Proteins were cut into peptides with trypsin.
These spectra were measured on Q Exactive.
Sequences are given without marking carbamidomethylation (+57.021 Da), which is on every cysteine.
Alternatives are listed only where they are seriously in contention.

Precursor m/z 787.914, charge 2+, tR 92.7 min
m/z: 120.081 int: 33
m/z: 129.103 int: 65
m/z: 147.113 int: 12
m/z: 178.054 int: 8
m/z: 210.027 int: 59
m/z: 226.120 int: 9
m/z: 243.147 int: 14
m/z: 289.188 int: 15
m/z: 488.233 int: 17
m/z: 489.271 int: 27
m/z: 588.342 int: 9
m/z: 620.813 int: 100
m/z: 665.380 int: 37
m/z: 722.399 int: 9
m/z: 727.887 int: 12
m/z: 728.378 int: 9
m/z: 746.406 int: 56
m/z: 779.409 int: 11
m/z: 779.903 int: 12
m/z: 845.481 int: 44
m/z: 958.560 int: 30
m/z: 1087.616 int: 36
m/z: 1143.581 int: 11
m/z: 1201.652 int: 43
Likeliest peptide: MNKNELVSAVAEAAK
ID confidence: very high
Calculated mass: 1573.8134 Da | Explained intensity: 64% | Bond coverage: 11 of 14 | Neutral mass: 1573.813 Da | Order not fixed by the main ion series: S8-A9, A11-E12
Peaks accounted for: 147.113 -> y1; 289.188 -> y3; 489.271 -> y5; 588.342 -> y6; 746.406 -> y8; 845.481 -> y9; 958.560 -> y10; 1087.616 -> y11; 1201.652 -> y12; 665.380 -> y13 2+; 722.399 -> y14 2+; 488.233 -> b4; 129.103 -> y1-H2O; 779.409 -> p-NH3 2+; 243.147 -> int(NK); 779.903 -> p-NH3 2+ iso1